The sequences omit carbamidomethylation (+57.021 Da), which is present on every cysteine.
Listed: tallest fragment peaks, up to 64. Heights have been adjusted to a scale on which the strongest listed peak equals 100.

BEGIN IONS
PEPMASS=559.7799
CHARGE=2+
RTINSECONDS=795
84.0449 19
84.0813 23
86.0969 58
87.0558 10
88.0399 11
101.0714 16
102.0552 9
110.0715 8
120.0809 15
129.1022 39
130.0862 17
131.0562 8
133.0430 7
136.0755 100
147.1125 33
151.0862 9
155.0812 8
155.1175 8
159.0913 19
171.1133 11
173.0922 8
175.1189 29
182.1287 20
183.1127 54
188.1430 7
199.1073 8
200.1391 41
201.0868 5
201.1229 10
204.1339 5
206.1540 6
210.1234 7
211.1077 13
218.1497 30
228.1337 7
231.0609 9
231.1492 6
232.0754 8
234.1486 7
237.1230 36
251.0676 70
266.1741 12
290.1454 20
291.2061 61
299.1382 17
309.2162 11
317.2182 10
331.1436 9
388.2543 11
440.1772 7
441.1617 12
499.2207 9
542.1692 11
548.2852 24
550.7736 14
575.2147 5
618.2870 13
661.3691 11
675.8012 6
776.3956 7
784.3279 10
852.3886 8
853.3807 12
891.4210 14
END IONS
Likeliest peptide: QVDDICAVAK
Estimated probability: 0.99
Competing matches: none close
Mods: only the fixed ones
Formula: C46H79N13O17S
Calculated monoisotopic mass: 1117.5438 Da
Bond coverage: 8 of 9
Fragment assignments: 147.1125 is y(1), 218.1497 is y(2), 317.2182 is y(3), 388.2543 is y(4), 548.2852 is y(5), 661.3691 is y(6), 776.3956 is y(7), 891.4210 is y(8), 228.1337 is b(2), 129.1022 is y(1)-H2O, 130.0862 is y(1)-NH3, 201.1229 is y(2)-NH3, 210.1234 is b(2)-H2O, 211.1077 is b(2)-NH3, 440.1772 is b(4)-H2O, 441.1617 is b(4)-NH3, 784.3279 is b(7)-H2O, 101.0714 is a(1), 200.1391 is a(2), 550.7736 is precursor-H2O(2+), 331.1436 is int(CAV), 84.0449 is imm(Q-NH3), 84.0813 is imm(K-NH3), 86.0969 is imm(L/I), 88.0399 is imm(D), 133.0430 is imm(C(cam))

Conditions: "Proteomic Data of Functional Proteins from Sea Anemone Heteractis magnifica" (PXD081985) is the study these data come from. Proteins of the sea anemone Heteractis magnifica tentacle and column were profiled by integrating transcriptome and shotgun proteomics to catalogue venom and functional protein families. This deposit holds tissue proteome runs; the tissues were compared descriptively. Sample conditions: organism: Heteractis magnifica; material: tentacle tissue. The enzyme used for digestion was trypsin. Recorded with HCD fragmentation (instrument: Q Exactive).